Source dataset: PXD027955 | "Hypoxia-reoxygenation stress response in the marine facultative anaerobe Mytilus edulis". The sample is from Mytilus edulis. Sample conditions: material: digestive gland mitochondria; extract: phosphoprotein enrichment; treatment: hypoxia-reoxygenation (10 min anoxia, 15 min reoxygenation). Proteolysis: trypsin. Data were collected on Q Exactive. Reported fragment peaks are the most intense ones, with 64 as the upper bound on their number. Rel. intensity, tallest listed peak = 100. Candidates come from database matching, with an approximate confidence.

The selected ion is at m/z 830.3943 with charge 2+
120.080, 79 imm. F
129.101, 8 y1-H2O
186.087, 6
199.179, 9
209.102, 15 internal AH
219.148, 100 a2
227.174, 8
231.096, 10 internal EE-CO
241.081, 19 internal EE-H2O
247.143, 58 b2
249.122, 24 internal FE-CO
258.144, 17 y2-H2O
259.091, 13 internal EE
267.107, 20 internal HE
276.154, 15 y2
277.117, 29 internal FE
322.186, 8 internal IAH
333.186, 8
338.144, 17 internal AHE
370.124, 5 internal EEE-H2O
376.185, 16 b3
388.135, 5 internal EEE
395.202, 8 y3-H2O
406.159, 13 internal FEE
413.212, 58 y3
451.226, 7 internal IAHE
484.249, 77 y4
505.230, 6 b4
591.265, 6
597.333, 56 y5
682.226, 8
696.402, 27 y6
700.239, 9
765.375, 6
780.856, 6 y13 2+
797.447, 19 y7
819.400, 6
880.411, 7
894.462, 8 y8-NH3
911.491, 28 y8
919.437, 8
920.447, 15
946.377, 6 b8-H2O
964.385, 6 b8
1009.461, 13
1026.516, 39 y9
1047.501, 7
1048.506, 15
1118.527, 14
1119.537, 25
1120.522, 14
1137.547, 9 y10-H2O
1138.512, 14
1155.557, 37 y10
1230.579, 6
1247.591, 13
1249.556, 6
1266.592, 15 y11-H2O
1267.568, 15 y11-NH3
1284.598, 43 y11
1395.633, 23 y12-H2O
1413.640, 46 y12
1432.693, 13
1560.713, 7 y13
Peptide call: VFEEEDNTVIAHEK 99%
Modifications: none | Precursor error: -2.9 ppm | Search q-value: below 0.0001 | Neutral mass: 1658.774 Da